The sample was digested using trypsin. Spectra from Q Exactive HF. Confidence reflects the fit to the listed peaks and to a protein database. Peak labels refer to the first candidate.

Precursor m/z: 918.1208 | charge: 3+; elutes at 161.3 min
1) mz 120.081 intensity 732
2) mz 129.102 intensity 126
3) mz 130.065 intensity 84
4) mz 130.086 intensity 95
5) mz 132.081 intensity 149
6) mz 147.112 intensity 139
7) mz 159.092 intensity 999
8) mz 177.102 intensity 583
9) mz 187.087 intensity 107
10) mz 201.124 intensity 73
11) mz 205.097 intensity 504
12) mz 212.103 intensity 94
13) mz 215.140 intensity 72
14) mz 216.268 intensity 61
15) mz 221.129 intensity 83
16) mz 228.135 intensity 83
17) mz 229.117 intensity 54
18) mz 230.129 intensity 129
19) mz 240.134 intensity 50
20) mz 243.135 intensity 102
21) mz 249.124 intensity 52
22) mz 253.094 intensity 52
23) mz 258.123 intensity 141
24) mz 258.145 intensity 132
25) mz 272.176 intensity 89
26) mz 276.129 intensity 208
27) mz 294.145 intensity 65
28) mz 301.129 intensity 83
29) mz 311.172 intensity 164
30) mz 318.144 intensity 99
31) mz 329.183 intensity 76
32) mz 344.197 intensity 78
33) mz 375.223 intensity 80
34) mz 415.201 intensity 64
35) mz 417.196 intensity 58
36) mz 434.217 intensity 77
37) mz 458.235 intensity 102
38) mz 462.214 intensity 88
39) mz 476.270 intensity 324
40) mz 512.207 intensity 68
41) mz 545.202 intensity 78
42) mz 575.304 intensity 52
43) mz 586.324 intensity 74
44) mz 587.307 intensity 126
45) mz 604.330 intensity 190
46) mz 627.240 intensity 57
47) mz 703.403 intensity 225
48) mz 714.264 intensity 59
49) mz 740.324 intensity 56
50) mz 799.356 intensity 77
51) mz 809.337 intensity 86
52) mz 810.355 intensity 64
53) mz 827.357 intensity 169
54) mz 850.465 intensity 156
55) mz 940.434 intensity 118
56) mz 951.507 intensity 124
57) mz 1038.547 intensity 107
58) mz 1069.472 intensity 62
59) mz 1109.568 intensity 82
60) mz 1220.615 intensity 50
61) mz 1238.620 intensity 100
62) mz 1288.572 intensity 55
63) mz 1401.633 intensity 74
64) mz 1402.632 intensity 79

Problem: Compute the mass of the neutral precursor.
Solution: From (m/z − 1.00728) × 3 we get 2751.341 Da.

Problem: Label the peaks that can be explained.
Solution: 120.08: immonium F; 129.10: y1-H2O; 130.09: y1-NH3; 147.11: y1; 159.09: immonium W; 177.10: a2; 187.09: b2-H2O; 201.12: SL internal; 205.10: b2; 215.14: IE-CO internal; 221.13: TF-CO internal; 228.14: VQ internal; 229.12: LD internal; 230.13: y4-NH3++; 243.14: IE internal; 249.12: TF internal; 253.09: HD internal; 258.12: b3-H2O; 258.15: y2-H2O; 311.17: VQT-H2O internal; 329.18: VQT internal; 375.22: y3; 434.22: a4; 462.21: b4; 476.27: y4; 575.30: b5; 586.32: y5-H2O; 587.31: y5-NH3; 604.33: y5; 703.40: y6; 850.47: y7; 951.51: y8; 1038.55: y9; 1109.57: y10; 1220.62: y11-H2O; 1238.62: y11; 1288.57: b12; 1401.63: b13; 1402.63: b13 iso1

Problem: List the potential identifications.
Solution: GFAWLDTGTHDSLIEASTFVQTVEK
Confidence: 0.99

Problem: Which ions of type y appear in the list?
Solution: y1, y3, y4, y5, y6, y7, y8, y9, y10 and y11.

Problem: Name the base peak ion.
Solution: The ion immonium W accounts for m/z 159.092: the immonium ion of tryptophan.

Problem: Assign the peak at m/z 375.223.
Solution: The m/z 375.223 peak is y3, meaning the last 3 residues (VEK), charge 1+.